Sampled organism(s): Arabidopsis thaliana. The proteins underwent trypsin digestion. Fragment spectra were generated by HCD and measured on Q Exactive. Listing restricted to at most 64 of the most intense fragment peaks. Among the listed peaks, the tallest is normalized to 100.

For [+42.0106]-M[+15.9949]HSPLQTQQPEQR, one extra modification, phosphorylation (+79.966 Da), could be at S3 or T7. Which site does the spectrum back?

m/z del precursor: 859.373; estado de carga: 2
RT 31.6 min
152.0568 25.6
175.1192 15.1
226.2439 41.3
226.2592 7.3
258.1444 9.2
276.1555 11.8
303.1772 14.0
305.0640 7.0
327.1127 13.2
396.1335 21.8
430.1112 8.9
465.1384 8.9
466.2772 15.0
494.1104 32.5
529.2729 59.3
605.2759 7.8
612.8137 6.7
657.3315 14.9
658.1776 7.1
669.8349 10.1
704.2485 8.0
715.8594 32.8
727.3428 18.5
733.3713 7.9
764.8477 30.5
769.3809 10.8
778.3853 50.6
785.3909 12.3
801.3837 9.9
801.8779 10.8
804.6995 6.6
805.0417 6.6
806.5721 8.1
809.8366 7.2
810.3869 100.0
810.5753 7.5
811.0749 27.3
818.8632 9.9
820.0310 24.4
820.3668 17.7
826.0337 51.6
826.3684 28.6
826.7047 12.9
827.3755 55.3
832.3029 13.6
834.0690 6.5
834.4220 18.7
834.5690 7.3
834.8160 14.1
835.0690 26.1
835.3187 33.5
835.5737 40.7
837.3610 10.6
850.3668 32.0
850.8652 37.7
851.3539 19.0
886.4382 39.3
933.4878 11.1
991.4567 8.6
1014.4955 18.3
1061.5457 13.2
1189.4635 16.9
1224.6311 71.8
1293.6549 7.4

It sits on S3: [+42.0106]-M[+15.9949]HS[+79.9663]PLQTQQPEQR. b3 at 494.1104, y7 at 886.4382 and y10 at 1224.6311 will fit S3 but will not fit T7.

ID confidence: high, 99%
Ion assignments: 175.1192 y1, 303.1772 y2, 529.2729 y4, 657.3315 y5, 785.3909 y6, 886.4382 y7, 1014.4955 y8, 1224.6311 y10, 612.8137 y10^2, 764.8477 y12^2, 327.1127 b2, 494.1104 b3, 704.2485 b5, 832.3029 b6, 1189.4635 b9, 1293.6549 y11-98, 715.8594 y12-98^2, 396.1335 b3-98, 430.1112 b3-64, 810.3869 precursor-98^2, 827.3755 precursor-64^2, 850.3668 precursor-18^2, 850.8652 precursor-17^2, 305.0640 internal HS[+79.9663]